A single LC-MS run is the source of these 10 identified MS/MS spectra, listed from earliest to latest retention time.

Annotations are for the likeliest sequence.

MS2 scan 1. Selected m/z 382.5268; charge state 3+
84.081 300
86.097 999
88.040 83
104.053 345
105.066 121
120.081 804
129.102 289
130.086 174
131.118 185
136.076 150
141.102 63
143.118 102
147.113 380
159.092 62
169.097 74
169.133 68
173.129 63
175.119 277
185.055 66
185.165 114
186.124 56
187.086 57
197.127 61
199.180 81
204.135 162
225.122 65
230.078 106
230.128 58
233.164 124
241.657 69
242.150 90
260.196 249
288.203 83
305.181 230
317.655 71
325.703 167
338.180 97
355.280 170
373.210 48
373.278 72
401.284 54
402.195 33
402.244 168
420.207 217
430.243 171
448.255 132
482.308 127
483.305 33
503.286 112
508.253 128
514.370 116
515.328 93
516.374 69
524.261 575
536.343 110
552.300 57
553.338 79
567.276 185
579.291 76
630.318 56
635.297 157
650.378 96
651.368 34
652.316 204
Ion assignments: y1 at 147.11, y2 at 204.14, y3 at 305.18, y4 at 420.21, y5 at 567.28, b4 at 448.26, b5 at 579.29, y1-H2O at 129.10, y1-NH3 at 130.09, y2-H2O at 186.12, y4-H2O at 402.20, b4-H2O at 430.24, imm K-NH3 at 84.08, imm D at 88.04, imm M at 104.05, imm F at 120.08
ID: KAFTMFDTGK
Match confidence: almost certain

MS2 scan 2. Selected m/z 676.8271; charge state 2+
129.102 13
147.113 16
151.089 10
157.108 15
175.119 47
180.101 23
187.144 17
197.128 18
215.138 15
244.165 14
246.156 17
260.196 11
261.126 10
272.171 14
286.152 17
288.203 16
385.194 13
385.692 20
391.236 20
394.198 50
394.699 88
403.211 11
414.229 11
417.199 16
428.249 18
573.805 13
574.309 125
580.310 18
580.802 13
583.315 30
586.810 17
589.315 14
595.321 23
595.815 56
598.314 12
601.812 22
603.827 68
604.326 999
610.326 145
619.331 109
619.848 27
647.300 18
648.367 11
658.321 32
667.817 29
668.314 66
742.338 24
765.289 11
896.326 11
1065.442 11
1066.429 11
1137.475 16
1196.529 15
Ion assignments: y1 at 175.12, y2 at 288.20, y5 at 742.34, y9 at 1196.53, b8 at 1065.44, y1-H2O at 157.11, p-H2O++ at 667.82, p-NH3++ at 668.31
ID: RPEIDYC(+57.02)MLR
Match confidence: highly likely

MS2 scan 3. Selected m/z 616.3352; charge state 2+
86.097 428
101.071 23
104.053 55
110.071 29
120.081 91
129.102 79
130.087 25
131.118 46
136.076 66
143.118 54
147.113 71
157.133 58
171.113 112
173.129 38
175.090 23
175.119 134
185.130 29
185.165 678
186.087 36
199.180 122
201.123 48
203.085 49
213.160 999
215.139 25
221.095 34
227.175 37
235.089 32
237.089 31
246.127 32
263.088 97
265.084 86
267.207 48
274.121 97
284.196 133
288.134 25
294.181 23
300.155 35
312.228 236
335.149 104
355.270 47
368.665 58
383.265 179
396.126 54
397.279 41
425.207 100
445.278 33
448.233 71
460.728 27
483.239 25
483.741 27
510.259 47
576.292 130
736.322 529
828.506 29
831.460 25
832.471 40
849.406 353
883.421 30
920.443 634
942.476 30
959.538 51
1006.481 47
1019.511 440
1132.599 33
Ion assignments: y1 at 175.12, y2 at 335.15, y3 at 448.23, y4 at 576.29, y5 at 736.32, y5++ at 368.67, y6 at 849.41, y6++ at 425.21, y7 at 920.44, y7++ at 460.73, y8 at 1019.51, y8++ at 510.26, y9 at 1132.60, b2 at 213.16, b3 at 312.23, b4 at 383.27, a2 at 185.17, a4 at 355.27, internal-VA-CO at 143.12, internal-AI-CO at 157.13, internal-VA at 171.11, internal-AI at 185.13, internal-IC(+57.02)-CO at 246.13, internal-IC(+57.02) at 274.12, internal-LVA at 284.20, internal-LVAI at 397.28, imm L/I at 86.10, imm Q at 101.07
ID: VLVAIC(+57.02)QIC(+57.02)R
Match confidence: almost certain

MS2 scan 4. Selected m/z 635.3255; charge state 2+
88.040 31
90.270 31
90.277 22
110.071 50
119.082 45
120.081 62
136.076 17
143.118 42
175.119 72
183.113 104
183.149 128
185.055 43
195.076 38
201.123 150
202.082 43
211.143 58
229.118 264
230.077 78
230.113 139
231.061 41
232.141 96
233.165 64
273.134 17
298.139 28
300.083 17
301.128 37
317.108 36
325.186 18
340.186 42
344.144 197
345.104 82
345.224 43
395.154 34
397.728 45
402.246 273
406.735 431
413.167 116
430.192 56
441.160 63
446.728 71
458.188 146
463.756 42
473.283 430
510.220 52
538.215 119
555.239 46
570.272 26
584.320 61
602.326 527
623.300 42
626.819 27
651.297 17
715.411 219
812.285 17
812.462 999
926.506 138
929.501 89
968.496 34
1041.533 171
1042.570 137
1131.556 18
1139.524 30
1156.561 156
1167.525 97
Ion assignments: y1 at 175.12, y2 at 232.14, y3 at 345.22, y4 at 402.25, y5 at 473.28, y6 at 602.33, y7 at 715.41, y8 at 812.46, y8++ at 406.74, y9 at 926.51, y9++ at 463.76, y10 at 1041.53, y11 at 1156.56, b2 at 229.12, b3 at 344.14, b4 at 458.19, b5 at 555.24, y6-H2O at 584.32, y8-H2O++ at 397.73, y11-NH3 at 1139.52, y11-NH3++ at 570.27, b4-NH3 at 441.16, b5-NH3 at 538.22, b6-NH3 at 651.30, a2 at 201.12, a4 at 430.19, internal-PI-CO at 183.15, internal-DN-CO at 202.08, internal-PI at 211.14, internal-DN at 230.08, internal-DD at 231.06, internal-NPI at 325.19, internal-PIE at 340.19, internal-DDN at 345.10, imm D at 88.04
ID: IDDNPIEAGLGR
Match confidence: almost certain

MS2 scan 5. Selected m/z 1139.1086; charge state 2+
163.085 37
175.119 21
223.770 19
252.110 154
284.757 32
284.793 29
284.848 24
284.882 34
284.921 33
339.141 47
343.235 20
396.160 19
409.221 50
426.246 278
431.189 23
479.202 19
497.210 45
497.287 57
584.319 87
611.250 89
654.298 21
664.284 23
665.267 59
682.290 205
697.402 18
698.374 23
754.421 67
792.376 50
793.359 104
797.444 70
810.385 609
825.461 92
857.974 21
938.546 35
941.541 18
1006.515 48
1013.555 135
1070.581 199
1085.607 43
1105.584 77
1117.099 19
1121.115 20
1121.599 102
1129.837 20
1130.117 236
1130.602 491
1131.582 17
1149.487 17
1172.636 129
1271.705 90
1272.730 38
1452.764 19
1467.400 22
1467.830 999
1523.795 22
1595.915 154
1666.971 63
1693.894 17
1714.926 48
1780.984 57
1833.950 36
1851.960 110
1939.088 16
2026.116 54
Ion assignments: y1 at 175.12, y4 at 426.25, y5 at 497.29, y6 at 584.32, y7 at 697.40, y8 at 754.42, y9 at 825.46, y10 at 938.55, y11 at 1085.61, y12 at 1172.64, y13 at 1271.71, y15 at 1467.83, y16 at 1595.92, y17 at 1666.97, y18 at 1780.98, y19++ at 941.54, y20 at 1939.09, y21 at 2026.12, y21++ at 1013.56, y22++ at 1070.58, b2 at 252.11, b3 at 339.14, b4 at 396.16, b5 at 497.21, b6 at 611.25, b7 at 682.29, b8 at 810.39, b10 at 1006.52, b11 at 1105.58, b14 at 1452.76, b15 at 1523.80, b17 at 1693.89, b19 at 1851.96, y4-NH3 at 409.22, b5-H2O at 479.20, b7-H2O at 664.28, b7-NH3 at 665.27, b8-H2O at 792.38, b8-NH3 at 793.36, b19-H2O at 1833.95, a7 at 654.30, p-H2O++ at 1130.12, p-NH3++ at 1130.60
ID: HNSGTNAKPVVSFIAGLSAPPGR
Match confidence: almost certain

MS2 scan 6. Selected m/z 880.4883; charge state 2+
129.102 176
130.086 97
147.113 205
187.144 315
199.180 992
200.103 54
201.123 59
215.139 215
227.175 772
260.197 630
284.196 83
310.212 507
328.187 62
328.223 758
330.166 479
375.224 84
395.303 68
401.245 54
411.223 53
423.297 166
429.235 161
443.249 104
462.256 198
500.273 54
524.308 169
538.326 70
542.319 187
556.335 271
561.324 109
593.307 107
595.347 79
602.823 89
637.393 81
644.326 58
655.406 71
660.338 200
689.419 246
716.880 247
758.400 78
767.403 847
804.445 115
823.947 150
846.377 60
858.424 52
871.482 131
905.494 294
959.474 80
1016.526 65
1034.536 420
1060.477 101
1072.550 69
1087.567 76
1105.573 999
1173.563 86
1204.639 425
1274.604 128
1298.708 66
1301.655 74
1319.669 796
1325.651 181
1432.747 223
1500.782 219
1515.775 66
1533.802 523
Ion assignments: y1 at 147.11, y2 at 260.20, y3 at 375.22, y4 at 462.26, y5 at 561.32, y6 at 689.42, y7 at 804.45, y8 at 905.49, y9 at 1034.54, y10 at 1105.57, y11 at 1204.64, y11++ at 602.82, y12 at 1319.67, y12++ at 660.34, y13 at 1432.75, y13++ at 716.88, y14 at 1533.80, y14++ at 767.40, y15++ at 823.95, b2 at 227.18, b3 at 328.22, b5 at 556.34, b6 at 655.41, b12 at 1298.71, b14 at 1500.78, y1-H2O at 129.10, y1-NH3 at 130.09, y9-H2O at 1016.53, y10-H2O at 1087.57, y12-H2O at 1301.66, y14-H2O++ at 758.40, b3-H2O at 310.21, b4-H2O at 423.30, b5-H2O at 538.33, b6-H2O at 637.39, a2 at 199.18, p-H2O++ at 871.48, internal-IT-CO at 187.14, internal-IT at 215.14, internal-IDV at 328.19, internal-TID at 330.17, internal-TIDV at 429.24, internal-ITID at 443.25
ID: IITIDVAETDKVSDLK
Match confidence: almost certain

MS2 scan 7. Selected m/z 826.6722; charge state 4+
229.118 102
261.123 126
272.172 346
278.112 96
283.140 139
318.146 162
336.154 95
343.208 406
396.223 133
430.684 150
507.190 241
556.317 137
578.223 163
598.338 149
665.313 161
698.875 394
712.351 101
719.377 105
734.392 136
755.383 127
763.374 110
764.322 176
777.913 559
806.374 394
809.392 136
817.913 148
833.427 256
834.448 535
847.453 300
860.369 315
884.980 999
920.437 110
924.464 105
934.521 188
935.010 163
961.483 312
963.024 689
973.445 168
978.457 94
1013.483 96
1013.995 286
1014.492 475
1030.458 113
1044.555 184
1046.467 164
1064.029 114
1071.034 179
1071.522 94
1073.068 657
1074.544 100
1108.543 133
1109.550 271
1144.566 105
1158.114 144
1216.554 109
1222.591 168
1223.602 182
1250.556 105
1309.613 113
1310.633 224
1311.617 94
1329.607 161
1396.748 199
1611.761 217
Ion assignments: y12 at 1396.75, y12++ at 698.88, y13++ at 734.39, y14++ at 777.91, y15++ at 834.45, y16++ at 884.98, y17++ at 934.52, y18++ at 963.02, y19++ at 1044.56, y20++ at 1073.07, y22++ at 1158.11, y24+++ at 847.45, b7 at 764.32, b10 at 1046.47, b12 at 1216.55, b21++ at 1071.52, b25++ at 1309.61, internal-PY at 261.12, internal-GYG at 278.11, internal-PQG at 283.14, internal-PQGI at 396.22, internal-PYMD at 507.19
ID: VSPYMDAPQGIGYGVTISAPHMHAHALELLK
Match confidence: highly likely

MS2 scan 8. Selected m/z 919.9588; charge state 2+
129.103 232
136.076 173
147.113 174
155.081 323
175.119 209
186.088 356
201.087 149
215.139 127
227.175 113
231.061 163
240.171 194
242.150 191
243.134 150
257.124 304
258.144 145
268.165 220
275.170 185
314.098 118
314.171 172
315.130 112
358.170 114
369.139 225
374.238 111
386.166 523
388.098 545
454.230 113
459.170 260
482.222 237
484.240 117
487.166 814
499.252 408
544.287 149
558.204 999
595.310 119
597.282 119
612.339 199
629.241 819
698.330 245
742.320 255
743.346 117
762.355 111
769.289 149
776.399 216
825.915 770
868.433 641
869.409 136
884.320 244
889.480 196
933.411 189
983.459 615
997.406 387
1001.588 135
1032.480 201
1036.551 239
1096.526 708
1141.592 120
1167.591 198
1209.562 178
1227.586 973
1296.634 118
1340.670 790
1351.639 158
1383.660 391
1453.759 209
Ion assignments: y1 at 175.12, y4 at 597.28, y5 at 698.33, y7 at 868.43, y8 at 983.46, y10 at 1227.59, y11 at 1340.67, y12 at 1453.76, b2 at 186.09, b3 at 257.12, b4 at 386.17, b5 at 499.25, b6 at 612.34, b11 at 1141.59, y10-H2O at 1209.56, b4-NH3 at 369.14, b5-NH3 at 482.22, b6-NH3 at 595.31, a4 at 358.17, internal-AE at 201.09, internal-LT at 215.14, internal-II at 227.18, internal-EI at 243.13, internal-AEI at 314.17, internal-NAE at 315.13, imm Y at 136.08
ID: ANAEIIMLDGLTC(+57.02)VYR
Match confidence: almost certain

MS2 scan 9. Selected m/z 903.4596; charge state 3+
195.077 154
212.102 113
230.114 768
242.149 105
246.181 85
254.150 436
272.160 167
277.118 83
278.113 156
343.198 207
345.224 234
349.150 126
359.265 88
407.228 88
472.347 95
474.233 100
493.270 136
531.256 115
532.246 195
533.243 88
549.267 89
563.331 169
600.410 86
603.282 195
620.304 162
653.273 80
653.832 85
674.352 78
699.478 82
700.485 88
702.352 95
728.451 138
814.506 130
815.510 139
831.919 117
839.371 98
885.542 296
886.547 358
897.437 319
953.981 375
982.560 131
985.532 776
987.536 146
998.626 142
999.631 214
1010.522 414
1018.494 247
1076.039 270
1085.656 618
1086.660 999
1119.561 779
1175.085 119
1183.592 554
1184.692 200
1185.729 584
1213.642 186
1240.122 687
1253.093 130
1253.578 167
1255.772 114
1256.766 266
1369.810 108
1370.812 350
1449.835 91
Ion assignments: y3 at 345.22, y11++ at 653.83, y14++ at 831.92, y15++ at 897.44, y16++ at 953.98, y17++ at 1010.52, y18++ at 1076.04, y19++ at 1119.56, y20++ at 1183.59, y21++ at 1240.12, b2 at 230.11, b3 at 343.20, y20-NH3++ at 1175.09, b2-H2O at 212.10
ID: TQLQSMLLMNLESRPVMFEDIGR
Match confidence: highly likely

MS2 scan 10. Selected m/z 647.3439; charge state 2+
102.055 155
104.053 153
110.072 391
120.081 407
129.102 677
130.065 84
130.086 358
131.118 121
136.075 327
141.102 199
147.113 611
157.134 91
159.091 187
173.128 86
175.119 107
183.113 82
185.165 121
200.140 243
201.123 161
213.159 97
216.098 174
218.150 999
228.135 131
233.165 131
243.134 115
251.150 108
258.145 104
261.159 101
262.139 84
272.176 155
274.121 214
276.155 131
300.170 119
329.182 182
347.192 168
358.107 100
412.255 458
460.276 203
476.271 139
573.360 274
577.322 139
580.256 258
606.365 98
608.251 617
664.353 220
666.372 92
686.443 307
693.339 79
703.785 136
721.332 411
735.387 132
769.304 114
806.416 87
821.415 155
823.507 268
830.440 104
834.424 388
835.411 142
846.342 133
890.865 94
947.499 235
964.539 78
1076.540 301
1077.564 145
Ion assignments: y1 at 147.11, y2 at 218.15, y3 at 347.19, y4 at 460.28, y5 at 573.36, y6 at 686.44, y7 at 823.51, y7++ at 412.26, b3 at 358.11, b5 at 608.25, b6 at 721.33, b7 at 834.42, b8 at 947.50, b9 at 1076.54, y1-H2O at 129.10, y1-NH3 at 130.09, y2-H2O at 200.14, y2-NH3 at 201.12, y3-H2O at 329.18, a5 at 580.26, a6 at 693.34, internal-LE at 243.13, internal-LH at 251.15, imm E at 102.06, imm M at 104.05, imm H at 110.07
ID: (-17.03)-QDMLHLLLEAK
Match confidence: highly likely

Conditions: The biological source of the sample is Psylliodes chrysocephalus. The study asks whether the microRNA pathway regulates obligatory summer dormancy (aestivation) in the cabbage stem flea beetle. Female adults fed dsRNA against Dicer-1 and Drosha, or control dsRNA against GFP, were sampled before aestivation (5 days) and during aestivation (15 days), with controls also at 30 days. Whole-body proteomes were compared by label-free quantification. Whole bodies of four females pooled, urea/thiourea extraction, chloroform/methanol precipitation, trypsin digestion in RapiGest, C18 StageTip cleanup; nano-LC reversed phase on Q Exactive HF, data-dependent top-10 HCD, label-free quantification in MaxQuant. Recorded for this sample: material: whole body, adult females (pool of 4). Enzymatic digestion was performed using trypsin. Fragmented using HCD.